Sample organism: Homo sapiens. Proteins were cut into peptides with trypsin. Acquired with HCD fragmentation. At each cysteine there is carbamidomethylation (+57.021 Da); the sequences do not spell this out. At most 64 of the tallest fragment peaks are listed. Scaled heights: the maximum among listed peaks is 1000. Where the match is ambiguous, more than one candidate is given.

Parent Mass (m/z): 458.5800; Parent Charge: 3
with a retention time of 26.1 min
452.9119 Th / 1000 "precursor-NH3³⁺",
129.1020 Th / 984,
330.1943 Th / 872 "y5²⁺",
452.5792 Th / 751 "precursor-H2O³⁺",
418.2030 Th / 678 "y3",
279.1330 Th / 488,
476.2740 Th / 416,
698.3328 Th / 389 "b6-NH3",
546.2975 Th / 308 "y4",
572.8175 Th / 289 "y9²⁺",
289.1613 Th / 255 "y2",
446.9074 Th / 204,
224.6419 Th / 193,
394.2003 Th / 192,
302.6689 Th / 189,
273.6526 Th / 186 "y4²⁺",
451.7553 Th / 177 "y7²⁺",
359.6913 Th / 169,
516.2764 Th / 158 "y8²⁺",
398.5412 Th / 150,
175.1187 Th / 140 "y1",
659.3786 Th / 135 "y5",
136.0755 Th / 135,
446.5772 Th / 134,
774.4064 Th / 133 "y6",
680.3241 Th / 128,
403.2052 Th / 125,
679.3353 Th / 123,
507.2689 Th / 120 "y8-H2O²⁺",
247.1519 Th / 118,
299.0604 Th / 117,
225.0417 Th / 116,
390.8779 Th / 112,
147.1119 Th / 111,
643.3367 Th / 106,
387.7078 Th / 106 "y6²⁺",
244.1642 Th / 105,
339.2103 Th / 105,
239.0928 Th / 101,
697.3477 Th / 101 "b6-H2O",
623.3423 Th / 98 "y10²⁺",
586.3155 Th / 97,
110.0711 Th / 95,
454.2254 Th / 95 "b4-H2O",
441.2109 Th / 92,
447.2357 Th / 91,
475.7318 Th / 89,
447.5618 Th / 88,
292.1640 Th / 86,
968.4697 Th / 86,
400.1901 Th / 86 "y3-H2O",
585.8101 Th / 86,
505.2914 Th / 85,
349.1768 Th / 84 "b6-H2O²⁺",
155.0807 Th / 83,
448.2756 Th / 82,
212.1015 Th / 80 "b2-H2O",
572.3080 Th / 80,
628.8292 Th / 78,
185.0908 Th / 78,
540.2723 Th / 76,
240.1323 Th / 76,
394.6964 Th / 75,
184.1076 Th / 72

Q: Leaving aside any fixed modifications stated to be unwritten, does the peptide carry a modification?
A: No, there is none to report.

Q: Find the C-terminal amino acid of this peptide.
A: Arginine, i.e. R.

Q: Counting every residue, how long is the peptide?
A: 11 residues long.

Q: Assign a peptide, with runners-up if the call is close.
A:
1. QTLEKDLKENR, 0.90

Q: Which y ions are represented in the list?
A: y1, y2, y3, y4, y5, y6, y7, y8, y9 and y10.

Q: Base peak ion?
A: The identity of the m/z 452.9119 peak is precursor-NH3³⁺: the whole peptide after loss of ammonia.